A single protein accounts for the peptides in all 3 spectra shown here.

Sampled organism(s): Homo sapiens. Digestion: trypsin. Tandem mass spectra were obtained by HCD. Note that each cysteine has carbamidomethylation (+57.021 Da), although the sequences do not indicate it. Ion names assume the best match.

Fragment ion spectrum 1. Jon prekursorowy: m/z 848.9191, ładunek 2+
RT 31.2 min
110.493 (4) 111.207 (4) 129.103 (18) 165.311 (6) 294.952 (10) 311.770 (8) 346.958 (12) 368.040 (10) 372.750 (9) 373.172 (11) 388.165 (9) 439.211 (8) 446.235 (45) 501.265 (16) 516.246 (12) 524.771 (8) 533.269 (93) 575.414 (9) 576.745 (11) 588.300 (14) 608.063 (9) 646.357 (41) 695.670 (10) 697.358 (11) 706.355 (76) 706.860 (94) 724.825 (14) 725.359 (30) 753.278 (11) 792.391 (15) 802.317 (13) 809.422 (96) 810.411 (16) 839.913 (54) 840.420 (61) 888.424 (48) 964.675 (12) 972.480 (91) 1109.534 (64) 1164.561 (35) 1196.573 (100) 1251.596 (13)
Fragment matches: 373.172 [b4] | 388.165 [internal SHY] | 446.235 [y4] | 501.265 [b5] | 516.246 [y5-NH3] | 533.269 [y5] | 588.300 [b6] | 646.357 [y6] | 697.358 [y12-H2O++] | 706.355 [y12++] | 706.860 [y12++ M+1] | 725.359 [b7] | 792.391 [y14++] | 809.422 [y7] | 839.913 [p-H2O++] | 840.420 [p-NH3++] | 888.424 [b8] | 972.480 [y8] | 1109.534 [y9] | 1164.561 [b10] | 1196.573 [y10] | 1251.596 [b11]
Likeliest peptide: LGDSKSHYYISPSSR
Confidence: 99%

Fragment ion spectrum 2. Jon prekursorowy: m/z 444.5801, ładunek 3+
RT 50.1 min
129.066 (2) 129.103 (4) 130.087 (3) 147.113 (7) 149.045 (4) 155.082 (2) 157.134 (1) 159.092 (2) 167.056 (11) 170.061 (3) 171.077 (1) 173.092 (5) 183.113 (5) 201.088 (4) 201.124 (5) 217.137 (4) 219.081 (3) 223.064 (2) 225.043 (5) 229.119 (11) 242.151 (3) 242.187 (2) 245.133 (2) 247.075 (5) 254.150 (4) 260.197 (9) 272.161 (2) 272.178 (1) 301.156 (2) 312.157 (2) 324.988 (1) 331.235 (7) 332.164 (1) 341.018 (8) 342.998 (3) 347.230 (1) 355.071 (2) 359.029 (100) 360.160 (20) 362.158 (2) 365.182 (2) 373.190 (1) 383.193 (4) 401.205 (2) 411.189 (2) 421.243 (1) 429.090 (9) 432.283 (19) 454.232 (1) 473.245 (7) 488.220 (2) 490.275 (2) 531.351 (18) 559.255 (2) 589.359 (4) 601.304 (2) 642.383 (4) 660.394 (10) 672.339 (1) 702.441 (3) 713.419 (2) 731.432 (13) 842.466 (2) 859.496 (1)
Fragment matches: 129.103 [y1-H2O] | 130.087 [y1-NH3] | 147.113 [y1] | 201.124 [a2] | 229.119 [b2] | 242.187 [y2-H2O] | 254.150 [internal VTA-H2O] | 260.197 [y2] | 272.161 [internal VTA] | 331.235 [y3] | 332.164 [a3] | 360.160 [b3] | 373.190 [internal MLQ] | 401.205 [internal AEVT] | 421.243 [y8-H2O++] | 432.283 [y4] | 473.245 [b4] | 488.220 [internal DMLQ] | 531.351 [y5] | 601.304 [b5] | 642.383 [y6-H2O] | 660.394 [y6] | 672.339 [b6] | 713.419 [y7-H2O] | 731.432 [y7] | 842.466 [y8-NH3] | 859.496 [y8]
Likeliest peptide: IDMLQAEVTALK
Confidence: 99%

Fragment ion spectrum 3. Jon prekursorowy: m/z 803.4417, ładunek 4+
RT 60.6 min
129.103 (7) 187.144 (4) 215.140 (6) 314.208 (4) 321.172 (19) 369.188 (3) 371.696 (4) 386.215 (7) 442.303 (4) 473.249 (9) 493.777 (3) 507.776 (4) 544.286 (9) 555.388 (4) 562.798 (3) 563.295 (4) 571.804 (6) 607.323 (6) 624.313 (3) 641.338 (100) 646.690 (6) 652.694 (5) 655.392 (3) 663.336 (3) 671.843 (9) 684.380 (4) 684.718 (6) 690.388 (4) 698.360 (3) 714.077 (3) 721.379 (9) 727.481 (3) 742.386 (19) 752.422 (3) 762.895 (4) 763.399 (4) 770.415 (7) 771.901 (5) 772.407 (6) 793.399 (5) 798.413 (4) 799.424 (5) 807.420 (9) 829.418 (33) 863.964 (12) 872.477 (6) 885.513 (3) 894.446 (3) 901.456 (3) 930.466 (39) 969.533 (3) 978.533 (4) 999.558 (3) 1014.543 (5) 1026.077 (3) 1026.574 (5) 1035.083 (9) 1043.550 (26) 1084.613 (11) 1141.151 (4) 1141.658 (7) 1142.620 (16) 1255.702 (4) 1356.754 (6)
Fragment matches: 187.144 [internal TL-CO] | 215.140 [internal TL] | 314.208 [internal TLV] | 321.172 [y6++] | 369.188 [y3-NH3] | 371.696 [y7++] | 386.215 [y3] | 442.303 [internal KTLV] | 473.249 [y4] | 507.776 [b9++] | 544.286 [y5] | 562.798 [b10-H2O++] | 563.295 [b10-NH3++] | 571.804 [b10++] | 607.323 [b11++] | 624.313 [y6-NH3] | 641.338 [y6] | 652.694 [b18+++] | 655.392 [b6] | 663.336 [b12-NH3++] | 671.843 [b12++] | 690.388 [b19+++] | 721.379 [b13++] | 742.386 [y7] | 762.895 [b14-H2O++] | 763.399 [b14-H2O++ M+1] | 770.415 [b7] | 771.901 [b14++] | 772.407 [b14++ M+1] | 798.413 [b15-H2O++] | 807.420 [b15++] | 829.418 [y8] | 863.964 [b16++] | 885.513 [y17++] | 901.456 [b8] | 930.466 [y9] | 969.533 [b18-H2O++] | 978.533 [b18++] | 999.558 [y19++] | 1014.543 [b9] | 1026.077 [b19-H2O++] | 1026.574 [b19-NH3++] | 1035.083 [b19++] | 1043.550 [y10] | 1084.613 [b20++] | 1141.151 [b21++] | 1141.658 [b21++ M+1] | 1255.702 [y12] | 1356.754 [y13]
Likeliest peptide: EARGKIDMLQAEVTALKTLVITSTPASPNR
Confidence: 99%

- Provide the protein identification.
  Guanine nucleotide exchange factor for Rab-3A (RAB3IL1, Q8TBN0).

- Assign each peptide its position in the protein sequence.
  EARGKIDMLQAEVTALKTLVITSTPASPNR (142-171), IDMLQAEVTALK (147-158), LGDSKSHYYISPSSR (317-331).

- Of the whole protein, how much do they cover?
  Residue count: 45 covered of 382 total (12%).